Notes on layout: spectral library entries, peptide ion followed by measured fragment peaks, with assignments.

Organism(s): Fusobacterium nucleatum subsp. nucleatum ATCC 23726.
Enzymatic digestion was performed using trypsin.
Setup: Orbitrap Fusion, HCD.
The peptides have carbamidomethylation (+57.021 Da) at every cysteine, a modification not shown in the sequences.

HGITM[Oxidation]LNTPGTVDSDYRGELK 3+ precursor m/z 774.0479
157.134 : 6
171.113 : 7
173.129 : 29
173.450 : 13
175.119 : 13
185.129 : 9
185.165 : 8
195.088 : 18 "b_2+"
199.181 : 18
201.124 : 40
226.119 : 6
227.176 : 43
228.135 : 17
231.134 : 7
233.165 : 6
238.119 : 7 "internal TPG-H2O"
240.135 : 9 "internal GTV-H2O"
242.187 : 7 "y_2-H2O+"
244.129 : 7
246.182 : 10
251.103 : 17
254.150 : 6 "internal GIT-H2O"
256.130 : 8 "internal TPG"
258.145 : 18 "internal GTV"
260.197 : 20 "y_2+"
262.140 : 39
269.627 : 6 "b_5-H2O++"
272.161 : 14 "internal GIT"
276.156 : 17
290.162 : 8 "b_3-H2O+"
298.213 : 100
308.172 : 12 "b_3+"
311.172 : 6
312.156 : 7
314.208 : 10
346.177 : 37
363.188 : 100
367.235 : 17
376.187 : 6
383.193 : 8 "b_7-H2O++"
383.303 : 17
385.245 : 15
401.205 : 8
409.209 : 47
411.297 : 13
425.240 : 11
435.793 : 22
442.719 : 10 "b_8++"
476.272 : 36
480.318 : 7
486.733 : 12
487.195 : 6
496.279 : 24
498.330 : 8
514.289 : 17
522.293 : 10
523.297 : 18
532.289 : 13
538.816 : 9
547.310 : 60
556.256 : 21 "b_5+"
565.251 : 11
605.340 : 6 "b_6-CH4SO+"
610.328 : 14
616.314 : 9
627.283 : 7
627.374 : 7
660.395 : 15
661.331 : 36
669.341 : 18 "b_6+"
718.856 : 22 "y_13++"
719.368 : 12
746.421 : 19
755.384 : 10 "a_7+"
755.467 : 8
765.427 : 27 "y_6+"
783.384 : 15 "b_7+"
790.432 : 6
820.432 : 7 "b_8-CH4SO+"
866.420 : 11 "b_8-H2O+"
871.464 : 15
884.432 : 17 "b_8+"
967.485 : 22 "y_8+"
973.997 : 6
977.006 : 6
977.512 : 8
1033.517 : 8
1065.492 : 7 "y_9-NH3+"
1082.511 : 33 "y_9+"
1091.470 : 18
1181.580 : 13 "y_10+"
1204.560 : 19
1231.624 : 8
1275.628 : 6
1303.622 : 9
1339.652 : 15 "y_12+"
1341.661 : 6
1402.688 : 7
1436.703 : 36 "y_13+"
1449.712 : 12
Est. probability: 99%

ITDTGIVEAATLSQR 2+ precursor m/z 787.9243
136.076 : 7
142.123 : 6
143.118 : 4 "internal GI-CO"
147.113 : 6
149.168 : 3
149.175 : 4
157.134 : 9
159.077 : 3 "internal TG"
159.092 : 3
171.113 : 3 "internal GI"
173.092 : 3 "internal AT"
173.129 : 8 "internal LS-CO"
173.455 : 3
175.119 : 13 "y_1+"
185.129 : 10
187.144 : 14 "a_2+"
189.087 : 3 "internal TD-CO"
197.129 : 6 "b_2-H2O+"
199.072 : 3 "internal TD-H2O"
199.181 : 3
201.087 : 3 "internal EA"
201.124 : 8 "internal LS"
204.135 : 3
215.139 : 13 "b_2+"
216.098 : 4 "internal SQ"
217.082 : 11 "internal TD"
227.103 : 3
227.139 : 2
228.134 : 3
229.119 : 3 "internal VE"
234.145 : 6
249.160 : 6
254.151 : 17 "internal TGI-H2O"
256.093 : 9 "internal DTG-H2O"
258.145 : 3
260.197 : 3
272.161 : 20 "internal TGI"
274.104 : 7 "internal DTG"
277.155 : 6
286.153 : 3 "y_2-NH3+"
300.120 : 4 "internal TDT-H2O"
303.178 : 3 "y_2+"
312.156 : 8 "b_3-H2O+"
318.130 : 7 "internal TDT"
330.167 : 6 "b_3+"
339.240 : 3
341.183 : 4
355.162 : 3
355.199 : 4
357.141 : 11
359.194 : 6
367.235 : 8
369.178 : 9
371.230 : 3 "internal TGIV"
373.183 : 4 "y_3-NH3+"
373.209 : 12 "internal ATLS"
375.152 : 10 "internal TDTG"
385.246 : 4
387.189 : 10 "internal DTGI"
390.211 : 10 "y_3+"
429.145 : 2
431.215 : 3 "b_4+"
442.231 : 5
452.215 : 3
454.231 : 4
460.242 : 9 "a_5+"
461.273 : 9
468.247 : 5
470.226 : 13 "b_5-H2O+"
486.261 : 4
488.236 : 20 "b_5+"
503.294 : 6 "y_4+"
569.294 : 3
573.326 : 3 "a_6+"
574.357 : 3
576.265 : 6
583.310 : 4 "b_6-H2O+"
587.309 : 4
601.321 : 4 "b_6+"
604.343 : 12 "y_5+"
675.380 : 22 "y_6+"
689.348 : 3
746.418 : 45 "y_7+"
776.381 : 6
857.451 : 6 "y_8-H2O+"
875.460 : 67 "y_8+"
889.465 : 4
956.517 : 4 "y_9-H2O+"
974.529 : 100 "y_9+"
990.511 : 4
1003.454 : 4
1075.540 : 8
1087.613 : 17 "y_10+"
1091.560 : 8
1144.634 : 32 "y_11+"
1188.623 : 4
1190.628 : 3
1245.682 : 14 "y_12+"
1360.709 : 15 "y_13+"
1461.758 : 4 "y_14+"
Est. probability: 99%

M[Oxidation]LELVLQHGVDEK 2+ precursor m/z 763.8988
129.102 : 52 "y_1-H2O+"
130.086 : 20 "y_1-NH3+"
136.076 : 86
141.102 : 7
147.113 : 37 "y_1+"
149.163 : 9
149.172 : 16
149.181 : 11
149.190 : 7
158.100 : 9
159.092 : 7
159.113 : 27
169.134 : 38
173.450 : 8
175.119 : 16
185.165 : 8
187.071 : 8
187.108 : 9
187.144 : 10
197.129 : 69 "b_2-CH4SO+"
201.124 : 8
203.122 : 25
213.160 : 8
215.139 : 24
229.119 : 7
231.098 : 17
231.116 : 10
233.132 : 100 "a_2+"
233.165 : 10
240.135 : 16
242.150 : 7
243.134 : 21
245.077 : 11
249.160 : 9
258.145 : 44 "y_2-H2O+"
260.198 : 14
261.127 : 82 "b_2+"
276.156 : 44 "y_2+"
298.141 : 13
299.140 : 7
312.156 : 7
318.112 : 9
326.172 : 73 "b_3-CH4SO+"
344.182 : 23
356.219 : 7 "internal LEL"
363.098 : 7
372.160 : 9 "b_3-H2O+"
390.170 : 97 "b_3+"
391.180 : 19 "y_3+"
402.247 : 10
409.184 : 19 "internal HGVD"
439.256 : 13 "b_4-CH4SO+"
444.214 : 8
462.221 : 28
489.238 : 8
503.255 : 30 "b_4+"
518.276 : 8
520.216 : 8
535.300 : 13
538.228 : 12
547.274 : 44 "y_5+"
556.238 : 7
575.330 : 7
593.262 : 31
602.324 : 9 "b_5+"
618.321 : 8
650.327 : 13
666.322 : 10 "y_6-H2O+"
672.333 : 10
684.333 : 65 "y_6+"
692.329 : 8
695.375 : 9
719.372 : 8
729.319 : 15
731.900 : 8 "prec-CH4SO++"
749.352 : 37
776.391 : 51
779.372 : 9
786.376 : 23
794.381 : 12 "y_7-H2O+"
795.368 : 23 "y_7-NH3+"
812.392 : 18 "y_7+"
862.481 : 9
887.424 : 36
905.434 : 37
907.453 : 9
912.415 : 24
915.419 : 75
925.476 : 64 "y_8+"
986.491 : 7
991.521 : 12
1014.485 : 10
1024.544 : 45 "y_9+"
1068.497 : 56
1137.627 : 39 "y_10+"
1181.581 : 13
1216.547 : 35
1248.658 : 8 "y_11-H2O+"
1266.669 : 29 "y_11+"
1310.624 : 9
Est. probability: 99%